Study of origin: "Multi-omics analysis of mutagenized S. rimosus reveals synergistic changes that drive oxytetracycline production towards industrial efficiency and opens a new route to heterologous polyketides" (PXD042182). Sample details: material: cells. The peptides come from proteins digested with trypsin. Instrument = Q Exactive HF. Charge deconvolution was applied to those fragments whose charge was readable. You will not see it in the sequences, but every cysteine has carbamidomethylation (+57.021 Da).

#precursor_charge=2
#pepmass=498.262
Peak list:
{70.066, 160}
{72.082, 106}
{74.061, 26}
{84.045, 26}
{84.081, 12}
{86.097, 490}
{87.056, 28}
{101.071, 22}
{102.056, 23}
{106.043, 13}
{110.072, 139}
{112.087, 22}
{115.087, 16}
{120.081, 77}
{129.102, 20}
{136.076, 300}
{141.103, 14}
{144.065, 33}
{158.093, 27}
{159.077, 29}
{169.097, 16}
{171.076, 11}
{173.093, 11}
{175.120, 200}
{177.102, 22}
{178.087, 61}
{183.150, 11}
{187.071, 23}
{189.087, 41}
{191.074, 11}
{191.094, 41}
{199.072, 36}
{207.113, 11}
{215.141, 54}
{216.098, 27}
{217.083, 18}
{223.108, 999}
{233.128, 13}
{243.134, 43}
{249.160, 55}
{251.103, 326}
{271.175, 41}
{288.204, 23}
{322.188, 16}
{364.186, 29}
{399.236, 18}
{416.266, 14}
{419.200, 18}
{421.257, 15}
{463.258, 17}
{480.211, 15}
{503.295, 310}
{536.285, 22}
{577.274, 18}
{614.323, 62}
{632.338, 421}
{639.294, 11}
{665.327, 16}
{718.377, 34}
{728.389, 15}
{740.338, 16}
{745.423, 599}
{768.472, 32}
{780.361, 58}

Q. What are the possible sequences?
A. SYLESQLR, probability 0.99

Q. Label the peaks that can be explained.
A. 84.045 [Imm-E-H2O]; 86.097 [Imm-L/I]; 101.071 [Imm-Q]; 102.056 [Imm-E]; 112.087 [Imm-R-NH3]; 136.076 [Imm-Y]; 158.093 [y1-NH3]; 175.120 [y1]; 189.087 [ES-CO internal]; 199.072 [ES-H2O internal]; 215.141 [LE-CO internal]; 216.098 [SQ internal]; 217.083 [ES internal]; 223.108 [a2]; 243.134 [LE internal]; 251.103 [b2]; 271.175 [y2-NH3]; 288.204 [y2]; 364.186 [b3]; 399.236 [y3-NH3]; 416.266 [y3]; 503.295 [y4]; 614.323 [y5-H2O]; 632.338 [y5]; 728.389 [y6-NH3]; 745.423 [y6]

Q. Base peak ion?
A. At m/z 223.108: a2, corresponding to the first 2 residues (SY), charge 1+, minus CO.

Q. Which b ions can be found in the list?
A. b2 and b3.